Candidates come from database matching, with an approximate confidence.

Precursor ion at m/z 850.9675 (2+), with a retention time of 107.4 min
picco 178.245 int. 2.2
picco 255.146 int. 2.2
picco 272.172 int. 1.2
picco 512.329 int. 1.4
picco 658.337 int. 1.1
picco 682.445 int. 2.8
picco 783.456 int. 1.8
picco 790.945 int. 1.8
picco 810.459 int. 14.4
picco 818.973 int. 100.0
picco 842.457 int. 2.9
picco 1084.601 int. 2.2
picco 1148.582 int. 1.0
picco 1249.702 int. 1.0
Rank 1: RAVVNM(ox)ISFNPIAPR
Est. probability: 0.60
Neutral mass: 1699.920 Da
Matched peaks:
mz,ion
818.973,parent-CH4SO++
842.457,parent-NH3++
255.146,y2-NH3+
272.172,y2+
1148.582,b10+

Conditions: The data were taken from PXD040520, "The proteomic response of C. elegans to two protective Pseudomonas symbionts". The sample analysed here came from Caenorhabditis elegans. Experimental condition: material: whole body; genotype: wild type; treatment: Pseudomonas lurida MYb11; time: 12 h post L4 (young adult); medium: peptone-free medium plates. The protein sample was treated with trypsin for digestion. Mass spectrometer: Orbitrap Fusion Lumos. Fragmentation method: HCD.